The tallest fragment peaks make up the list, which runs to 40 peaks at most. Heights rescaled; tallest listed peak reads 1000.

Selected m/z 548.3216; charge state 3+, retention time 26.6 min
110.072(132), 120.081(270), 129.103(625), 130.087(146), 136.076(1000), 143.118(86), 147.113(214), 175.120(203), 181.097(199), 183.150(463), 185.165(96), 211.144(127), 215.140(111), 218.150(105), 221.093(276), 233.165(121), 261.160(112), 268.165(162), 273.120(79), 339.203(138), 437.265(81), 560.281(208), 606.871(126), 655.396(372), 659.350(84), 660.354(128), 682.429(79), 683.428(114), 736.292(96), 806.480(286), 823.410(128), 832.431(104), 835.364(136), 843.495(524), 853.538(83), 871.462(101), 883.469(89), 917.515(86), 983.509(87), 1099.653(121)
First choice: YGIPIGAKPTSVQLAK
How sure: probable, 90%
Other candidates: none in contention
PTMs: none; Molecular formula: C76H127N19O21; Monoisotopic mass: 1641.9454 Da; Intensity explained: 51%; Bonds covered: 7 of 15; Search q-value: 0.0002; Source protein: von Willebrand factor A domain-containing protein 8 (VWA8, A3KMH1); Location: 1023-1038; Protein's organism: Homo sapiens
Explained peaks: y1 (147.113) | y2 (218.150) | y8 (843.495) | y11 (1099.653) | y12++ (606.871) | y13++ (655.396) | y13+++ (437.265) | b2 (221.093) | y1-H2O (129.103) | y1-NH3 (130.087) | int(GIP) (268.165) | int(PIGA) (339.203) | immonium Y (136.076)

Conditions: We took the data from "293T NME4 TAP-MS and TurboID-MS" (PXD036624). Organism: Homo sapiens. Sample details: strain: HEK293T; material: cells; treatment: bait: NME4. Proteins were cut into peptides with trypsin. Fragmentation by HCD; spectra measured on Q Exactive HF.